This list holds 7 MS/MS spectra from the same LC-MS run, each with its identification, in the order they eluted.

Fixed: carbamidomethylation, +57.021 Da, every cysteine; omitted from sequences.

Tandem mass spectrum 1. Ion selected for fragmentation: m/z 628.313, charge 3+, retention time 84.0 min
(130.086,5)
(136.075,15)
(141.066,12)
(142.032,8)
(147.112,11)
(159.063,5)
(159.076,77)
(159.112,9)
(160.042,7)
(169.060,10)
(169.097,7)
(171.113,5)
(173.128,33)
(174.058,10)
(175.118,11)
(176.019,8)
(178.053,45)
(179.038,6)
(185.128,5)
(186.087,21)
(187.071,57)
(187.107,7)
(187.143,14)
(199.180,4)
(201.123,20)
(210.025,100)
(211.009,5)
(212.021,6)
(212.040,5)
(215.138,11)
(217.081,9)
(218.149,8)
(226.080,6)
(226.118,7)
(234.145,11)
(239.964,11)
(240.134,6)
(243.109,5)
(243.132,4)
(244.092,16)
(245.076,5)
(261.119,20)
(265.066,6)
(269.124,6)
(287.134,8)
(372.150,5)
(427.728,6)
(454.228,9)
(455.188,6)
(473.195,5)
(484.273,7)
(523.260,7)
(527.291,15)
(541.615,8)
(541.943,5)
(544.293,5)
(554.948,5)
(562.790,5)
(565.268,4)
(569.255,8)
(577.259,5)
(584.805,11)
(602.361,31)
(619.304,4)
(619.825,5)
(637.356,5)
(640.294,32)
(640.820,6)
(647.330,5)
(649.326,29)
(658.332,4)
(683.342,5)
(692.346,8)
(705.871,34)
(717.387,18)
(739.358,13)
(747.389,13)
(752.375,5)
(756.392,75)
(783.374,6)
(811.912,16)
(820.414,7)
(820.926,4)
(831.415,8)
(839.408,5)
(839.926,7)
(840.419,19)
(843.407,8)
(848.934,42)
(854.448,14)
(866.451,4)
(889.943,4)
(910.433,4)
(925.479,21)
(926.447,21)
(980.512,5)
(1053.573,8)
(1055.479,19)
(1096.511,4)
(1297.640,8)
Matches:
1. DAGQTIEDKAHDVREAK (confidence 99%)
Peak assignments: 147.112 = y1, 218.149 = y2, 602.361 = y5, 717.387 = y6, 854.448 = y7, 427.728 = y7^2, 925.479 = y8, 1053.573 = y9, 527.291 = y9^2, 584.805 = y10^2, 1297.640 = y11, 649.326 = y11^2, 705.871 = y12^2, 756.392 = y13^2, 820.414 = y14^2, 848.934 = y15^2, 187.071 = b2, 244.092 = b3, 372.150 = b4, 473.195 = b5, 130.086 = y1-17, 201.123 = y2-17, 747.389 = y13-18^2, 811.912 = y14-17^2, 839.926 = y15-18^2, 840.419 = y15-17^2, 169.060 = b2-18, 226.080 = b3-18, 455.188 = b5-18, 569.255 = b6-17, 159.076 = a2, 186.087 = GQ internal, 187.143 = TI-28 internal, 215.138 = TI internal, 217.081 = ED-28 internal, 243.132 = IE internal, 245.076 = ED internal, 269.124 = GQT-18 internal, 287.134 = GQT internal

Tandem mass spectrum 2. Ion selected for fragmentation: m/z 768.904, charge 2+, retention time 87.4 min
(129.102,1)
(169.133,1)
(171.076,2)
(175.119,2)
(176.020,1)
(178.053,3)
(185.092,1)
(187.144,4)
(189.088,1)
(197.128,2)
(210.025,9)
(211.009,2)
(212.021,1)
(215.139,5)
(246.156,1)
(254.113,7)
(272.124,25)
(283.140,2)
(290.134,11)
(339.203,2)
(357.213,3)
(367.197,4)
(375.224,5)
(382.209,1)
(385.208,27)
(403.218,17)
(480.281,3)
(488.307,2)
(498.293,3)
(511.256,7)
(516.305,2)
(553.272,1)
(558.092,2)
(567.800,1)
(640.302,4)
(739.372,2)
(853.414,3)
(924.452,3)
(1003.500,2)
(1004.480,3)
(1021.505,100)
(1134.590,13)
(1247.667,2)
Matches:
1. STTIIPANVSSYQR (confidence 99%)
Peak assignments: 175.119 = y1, 553.272 = y4, 640.302 = y5, 739.372 = y6, 853.414 = y7, 924.452 = y8, 1021.505 = y9, 511.256 = y9^2, 1134.590 = y10, 567.800 = y10^2, 1247.667 = y11, 189.088 = b2, 290.134 = b3, 403.218 = b4, 516.305 = b5, 1003.500 = y9-18, 1004.480 = y9-17, 171.076 = b2-18, 272.124 = b3-18, 385.208 = b4-18, 498.293 = b5-18, 375.224 = a4, 488.307 = a5, 187.144 = TI-28 internal, 197.128 = TI-18 internal, 215.139 = TI internal, 283.140 = PAN internal, 382.209 = PANV internal

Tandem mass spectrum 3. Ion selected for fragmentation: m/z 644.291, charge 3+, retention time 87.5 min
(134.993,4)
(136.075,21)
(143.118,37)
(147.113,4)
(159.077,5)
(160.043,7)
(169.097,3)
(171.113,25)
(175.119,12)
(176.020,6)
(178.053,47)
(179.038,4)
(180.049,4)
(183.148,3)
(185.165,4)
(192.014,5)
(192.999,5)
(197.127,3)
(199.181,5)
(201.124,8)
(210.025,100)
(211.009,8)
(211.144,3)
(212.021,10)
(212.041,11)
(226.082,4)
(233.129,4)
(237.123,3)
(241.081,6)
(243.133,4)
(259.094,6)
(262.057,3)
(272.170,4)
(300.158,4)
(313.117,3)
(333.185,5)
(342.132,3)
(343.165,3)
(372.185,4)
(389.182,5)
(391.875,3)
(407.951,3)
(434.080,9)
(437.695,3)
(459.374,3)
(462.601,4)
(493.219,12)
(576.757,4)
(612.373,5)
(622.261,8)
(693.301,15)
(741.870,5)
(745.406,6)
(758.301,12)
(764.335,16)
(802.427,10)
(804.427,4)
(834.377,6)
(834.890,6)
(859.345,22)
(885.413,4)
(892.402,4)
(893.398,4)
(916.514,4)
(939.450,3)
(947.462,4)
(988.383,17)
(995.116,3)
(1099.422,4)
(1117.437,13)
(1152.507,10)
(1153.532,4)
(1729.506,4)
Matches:
1. GIASEASYPYQAAEGTCR (confidence 90%)
Peak assignments: 175.119 = y1, 493.219 = y4, 622.261 = y5, 693.301 = y6, 764.335 = y7, 892.402 = y8, 1152.507 = y10, 576.757 = y10^2, 171.113 = b2, 437.695 = y8-18^2, 143.118 = a2, 389.182 = PYQ internal, 136.075 = Y immonium, 893.398 = y8 iso1

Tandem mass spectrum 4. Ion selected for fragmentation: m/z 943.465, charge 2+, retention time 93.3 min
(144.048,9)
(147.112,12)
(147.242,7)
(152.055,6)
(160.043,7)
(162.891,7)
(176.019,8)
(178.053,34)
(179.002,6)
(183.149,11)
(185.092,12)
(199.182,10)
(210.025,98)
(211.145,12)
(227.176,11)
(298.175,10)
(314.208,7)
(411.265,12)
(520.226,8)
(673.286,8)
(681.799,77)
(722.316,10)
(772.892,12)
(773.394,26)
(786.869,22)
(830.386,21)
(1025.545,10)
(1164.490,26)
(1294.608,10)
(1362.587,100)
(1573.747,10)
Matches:
1. ILSPLPTGQEQAMCQGR (confidence 90%)
Peak assignments: 520.226 = y4, 722.316 = y6, 1164.490 = y10, 1362.587 = y12, 681.799 = y12^2, 786.869 = y14^2, 830.386 = y15^2, 227.176 = b2, 314.208 = b3, 411.265 = b4, 673.286 = y12-17^2, 199.182 = a2, 183.149 = PL-28 internal, 185.092 = SP internal, 211.145 = PL internal, 298.175 = LSP internal

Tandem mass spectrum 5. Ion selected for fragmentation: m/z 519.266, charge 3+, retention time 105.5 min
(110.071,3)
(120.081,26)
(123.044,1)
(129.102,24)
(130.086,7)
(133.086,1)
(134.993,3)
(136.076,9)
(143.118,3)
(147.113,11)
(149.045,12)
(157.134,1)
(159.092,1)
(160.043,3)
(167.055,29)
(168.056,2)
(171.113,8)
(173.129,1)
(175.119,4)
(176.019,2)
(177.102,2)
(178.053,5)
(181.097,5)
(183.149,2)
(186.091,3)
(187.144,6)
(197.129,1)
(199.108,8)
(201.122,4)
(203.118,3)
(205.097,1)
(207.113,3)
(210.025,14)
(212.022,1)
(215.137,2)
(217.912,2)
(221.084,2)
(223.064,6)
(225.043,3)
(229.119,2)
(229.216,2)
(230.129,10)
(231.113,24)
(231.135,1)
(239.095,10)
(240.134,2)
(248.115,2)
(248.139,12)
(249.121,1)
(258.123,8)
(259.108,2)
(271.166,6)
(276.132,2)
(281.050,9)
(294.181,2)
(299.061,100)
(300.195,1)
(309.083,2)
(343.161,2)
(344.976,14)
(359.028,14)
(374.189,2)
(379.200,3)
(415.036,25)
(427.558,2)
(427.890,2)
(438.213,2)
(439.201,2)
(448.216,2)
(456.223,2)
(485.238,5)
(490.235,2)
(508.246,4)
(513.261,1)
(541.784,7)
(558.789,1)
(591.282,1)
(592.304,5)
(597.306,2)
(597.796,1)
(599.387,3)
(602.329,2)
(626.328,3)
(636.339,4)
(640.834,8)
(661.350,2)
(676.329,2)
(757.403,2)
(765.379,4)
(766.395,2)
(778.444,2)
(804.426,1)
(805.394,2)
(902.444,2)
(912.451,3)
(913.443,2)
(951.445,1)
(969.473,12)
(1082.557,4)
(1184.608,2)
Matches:
1. QFPTIGFEKETMK (confidence 99%)
Peak assignments: 147.113 = y1, 379.200 = y3, 508.246 = y4, 636.339 = y5, 765.379 = y6, 912.451 = y7, 969.473 = y8, 485.238 = y8^2, 1082.557 = y9, 541.784 = y9^2, 592.304 = y10^2, 640.834 = y11^2, 427.558 = y11^3, 276.132 = b2, 129.102 = y1-18, 130.086 = y1-17, 181.097 = y3-18^2, 490.235 = y4-18, 374.189 = y6-18^2, 448.216 = y7-17^2, 951.445 = y8-18, 258.123 = b2-18, 259.108 = b2-17, 456.223 = b4-18, 626.328 = b6-18, 902.444 = b8-18, 248.139 = a2, 513.261 = precursor-18^3, 120.081 = F immonium, 427.890 = y11^3 iso1

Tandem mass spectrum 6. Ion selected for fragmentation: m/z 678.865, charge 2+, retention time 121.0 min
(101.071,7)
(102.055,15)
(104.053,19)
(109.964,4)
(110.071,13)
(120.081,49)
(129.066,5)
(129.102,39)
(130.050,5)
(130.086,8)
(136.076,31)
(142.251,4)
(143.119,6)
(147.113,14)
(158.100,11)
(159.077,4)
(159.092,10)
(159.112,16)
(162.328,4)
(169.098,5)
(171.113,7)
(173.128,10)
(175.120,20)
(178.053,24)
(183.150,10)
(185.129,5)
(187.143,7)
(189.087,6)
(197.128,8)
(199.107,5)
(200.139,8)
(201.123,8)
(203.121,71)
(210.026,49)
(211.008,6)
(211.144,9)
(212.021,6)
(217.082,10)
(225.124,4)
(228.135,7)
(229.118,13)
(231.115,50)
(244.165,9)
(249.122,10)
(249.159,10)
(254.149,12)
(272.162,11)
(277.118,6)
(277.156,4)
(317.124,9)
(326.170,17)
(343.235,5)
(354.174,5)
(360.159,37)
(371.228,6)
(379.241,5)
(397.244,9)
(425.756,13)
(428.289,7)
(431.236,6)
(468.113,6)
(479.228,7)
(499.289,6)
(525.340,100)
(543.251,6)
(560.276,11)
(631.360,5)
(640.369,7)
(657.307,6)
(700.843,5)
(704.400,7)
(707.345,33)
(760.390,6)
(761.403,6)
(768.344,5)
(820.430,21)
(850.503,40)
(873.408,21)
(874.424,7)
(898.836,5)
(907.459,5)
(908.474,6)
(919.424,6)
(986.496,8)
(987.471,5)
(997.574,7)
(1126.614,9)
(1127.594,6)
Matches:
1. MVEFPLDPPLAK (confidence 99%)
Peak assignments: 147.113 = y1, 428.289 = y4, 525.340 = y5, 640.369 = y6, 850.503 = y8, 425.756 = y8^2, 997.574 = y9, 499.289 = y9^2, 1126.614 = y10, 231.115 = b2, 360.159 = b3, 129.102 = y1-18, 130.086 = y1-17, 200.139 = y2-18, 201.123 = y2-17, 203.121 = a2, 326.170 = PLD internal, 102.055 = E immonium, 104.053 = M immonium, 120.081 = F immonium

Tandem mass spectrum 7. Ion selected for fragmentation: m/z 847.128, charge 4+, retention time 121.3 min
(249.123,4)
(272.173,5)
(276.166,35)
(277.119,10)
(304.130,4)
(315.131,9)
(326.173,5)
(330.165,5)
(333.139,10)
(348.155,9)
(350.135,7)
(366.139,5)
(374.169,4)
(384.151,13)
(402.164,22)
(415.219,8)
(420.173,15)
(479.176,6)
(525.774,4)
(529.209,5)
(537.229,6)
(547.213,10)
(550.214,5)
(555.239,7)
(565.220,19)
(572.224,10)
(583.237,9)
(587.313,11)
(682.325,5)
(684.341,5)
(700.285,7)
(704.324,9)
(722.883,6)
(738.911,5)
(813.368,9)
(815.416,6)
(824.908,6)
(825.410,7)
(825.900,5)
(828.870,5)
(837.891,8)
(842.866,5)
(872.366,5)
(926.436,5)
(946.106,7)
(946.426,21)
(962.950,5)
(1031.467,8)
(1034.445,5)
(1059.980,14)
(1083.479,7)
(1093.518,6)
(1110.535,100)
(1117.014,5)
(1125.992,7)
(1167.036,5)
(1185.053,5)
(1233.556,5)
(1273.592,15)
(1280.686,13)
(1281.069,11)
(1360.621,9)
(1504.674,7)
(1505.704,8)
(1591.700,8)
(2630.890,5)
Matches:
1. SDFEAPSSTMTIGHGGGYYPRDEDLDVPDTR (confidence 90%)
Peak assignments: 276.166 = y2, 587.313 = y5, 815.416 = y7, 1031.467 = y18^2, 1059.980 = y19^2, 1167.036 = y21^2, 946.106 = y26^3, 350.135 = b3, 479.176 = b4, 550.214 = b5, 374.169 = y3-17, 842.866 = precursor-17^4

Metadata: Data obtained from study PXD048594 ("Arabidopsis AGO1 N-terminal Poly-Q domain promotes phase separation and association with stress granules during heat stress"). Sampled organism(s): Arabidopsis thaliana. GFP-trap magnetic IP from ground seedlings, on-bead trypsin digestion, nanoLC-MS/MS on Q Exactive Plus with EASY-nanoLC 1000; Mascot and Proline spectral counts. Sample details: material: seedlings, GFP immunoprecipitate. Proteolysis: trypsin. For these measurements the instrument was Q Exactive Plus.